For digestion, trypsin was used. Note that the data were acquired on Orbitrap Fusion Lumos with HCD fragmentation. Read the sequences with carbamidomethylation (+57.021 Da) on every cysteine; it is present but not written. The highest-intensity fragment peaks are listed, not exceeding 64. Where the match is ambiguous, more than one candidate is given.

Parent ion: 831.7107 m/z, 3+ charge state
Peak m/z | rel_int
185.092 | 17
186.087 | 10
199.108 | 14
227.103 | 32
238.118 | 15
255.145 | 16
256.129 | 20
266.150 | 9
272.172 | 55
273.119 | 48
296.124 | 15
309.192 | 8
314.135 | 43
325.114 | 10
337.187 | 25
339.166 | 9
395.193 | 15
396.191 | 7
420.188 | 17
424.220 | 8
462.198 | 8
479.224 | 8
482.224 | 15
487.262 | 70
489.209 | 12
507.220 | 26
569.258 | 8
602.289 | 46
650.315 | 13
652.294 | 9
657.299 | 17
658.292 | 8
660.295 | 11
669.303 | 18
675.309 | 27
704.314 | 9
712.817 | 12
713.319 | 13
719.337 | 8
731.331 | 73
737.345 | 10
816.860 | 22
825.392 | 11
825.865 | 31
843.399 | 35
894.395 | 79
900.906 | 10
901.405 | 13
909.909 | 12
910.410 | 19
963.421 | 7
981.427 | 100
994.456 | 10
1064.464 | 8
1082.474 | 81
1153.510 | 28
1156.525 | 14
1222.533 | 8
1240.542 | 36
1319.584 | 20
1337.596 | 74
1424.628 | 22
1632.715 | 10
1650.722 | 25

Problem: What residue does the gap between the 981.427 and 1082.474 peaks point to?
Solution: Spacing 101.047 -> threonine (T), residue mass 101.048.

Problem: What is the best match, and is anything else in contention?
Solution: SGQFSPAPAPESPSATSYEDSQPR (high, 99%)

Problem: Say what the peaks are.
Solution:
185.09 internal SP
186.09 internal GQ
199.11 internal PE-CO
227.10 internal PE
238.12 internal SPA-H2O
255.15 y2-NH3
256.13 internal SPA
266.15 internal PAP
272.17 y2
273.12 b3
296.12 internal PES-H2O
314.14 internal PES
337.19 internal PAPA
395.19 internal PAPE
420.19 b4
479.22 a5
482.22 internal PAPES
487.26 y4
489.21 b5-H2O
507.22 b5
569.26 internal PESPSA
602.29 y5
657.30 b7-H2O
660.30 y12-H2O 2+
669.30 y12 2+
675.31 b7
712.82 y13 2+
713.32 y6-H2O
731.33 y6
816.86 y15-H2O 2+
825.39 b9-H2O
825.87 y15 2+
843.40 b9
894.40 y7
900.91 y17-H2O 2+
901.41 y17-NH3 2+
909.91 y17 2+
910.41 y17 2+ M+1
963.42 y8-H2O
981.43 y8
1064.46 y9-H2O
1082.47 y9
1153.51 y10
1156.53 b12
1222.53 y11-H2O
1240.54 y11
1319.58 y12-H2O
1337.60 y12
1424.63 y13
1632.72 y15-H2O
1650.72 y15

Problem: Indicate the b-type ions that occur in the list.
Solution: b3, b4, b5, b7, b9 and b12.

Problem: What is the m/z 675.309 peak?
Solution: The signal at m/z 675.309 corresponds to b7, namely the first 7 residues (SGQFSPA), charge 1+.

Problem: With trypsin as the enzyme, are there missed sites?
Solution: None.